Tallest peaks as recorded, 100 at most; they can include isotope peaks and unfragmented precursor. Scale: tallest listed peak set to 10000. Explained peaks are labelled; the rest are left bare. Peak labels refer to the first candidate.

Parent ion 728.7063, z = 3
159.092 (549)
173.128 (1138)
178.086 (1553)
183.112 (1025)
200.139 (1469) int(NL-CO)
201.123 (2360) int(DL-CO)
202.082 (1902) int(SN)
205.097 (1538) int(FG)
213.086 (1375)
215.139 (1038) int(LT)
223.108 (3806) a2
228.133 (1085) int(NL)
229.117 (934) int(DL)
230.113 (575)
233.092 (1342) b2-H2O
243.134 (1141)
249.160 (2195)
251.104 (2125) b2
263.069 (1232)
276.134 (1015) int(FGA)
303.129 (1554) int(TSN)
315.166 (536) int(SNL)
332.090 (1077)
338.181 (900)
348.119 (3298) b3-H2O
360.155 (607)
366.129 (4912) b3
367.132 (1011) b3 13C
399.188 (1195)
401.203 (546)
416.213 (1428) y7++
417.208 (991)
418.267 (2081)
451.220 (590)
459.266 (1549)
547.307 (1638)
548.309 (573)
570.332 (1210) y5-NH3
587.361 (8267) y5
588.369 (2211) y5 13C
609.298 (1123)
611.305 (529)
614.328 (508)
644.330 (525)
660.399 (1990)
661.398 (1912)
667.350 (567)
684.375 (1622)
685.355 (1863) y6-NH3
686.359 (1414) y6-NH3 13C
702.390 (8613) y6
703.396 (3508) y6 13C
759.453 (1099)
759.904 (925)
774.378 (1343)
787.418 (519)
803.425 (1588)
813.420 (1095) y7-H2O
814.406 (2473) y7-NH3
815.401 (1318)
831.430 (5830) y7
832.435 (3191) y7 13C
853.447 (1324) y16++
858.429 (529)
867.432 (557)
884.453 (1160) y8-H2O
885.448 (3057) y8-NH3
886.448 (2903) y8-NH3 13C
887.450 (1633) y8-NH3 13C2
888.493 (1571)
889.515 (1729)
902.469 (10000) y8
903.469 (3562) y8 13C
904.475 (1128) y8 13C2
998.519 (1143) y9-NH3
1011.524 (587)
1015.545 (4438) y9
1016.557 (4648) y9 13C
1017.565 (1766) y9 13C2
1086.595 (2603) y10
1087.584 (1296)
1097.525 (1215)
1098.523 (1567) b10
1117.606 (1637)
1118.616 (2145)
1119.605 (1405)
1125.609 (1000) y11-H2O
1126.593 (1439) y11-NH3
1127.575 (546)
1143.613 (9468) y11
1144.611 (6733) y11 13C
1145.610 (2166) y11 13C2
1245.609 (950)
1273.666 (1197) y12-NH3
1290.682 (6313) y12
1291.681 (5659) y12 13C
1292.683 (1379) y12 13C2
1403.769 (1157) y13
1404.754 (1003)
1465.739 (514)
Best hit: YSDLTSNLFGALAEN(+0.98)GRLNK (prob. 98%)
Elemental formula: C95H150N26O33; Calculated monoisotopic mass: 2183.0859 Da; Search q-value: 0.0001; Species: Mytilus edulis; Order not shown by the fragments: Y1-S2, T5-N7, G16-K20

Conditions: The biological source of the sample is Mytilus edulis. Sample conditions: material: digestive gland mitochondria; extract: phosphoprotein enrichment; treatment: normoxic control. Cleaved with trypsin. Note that the instrument was Q Exactive.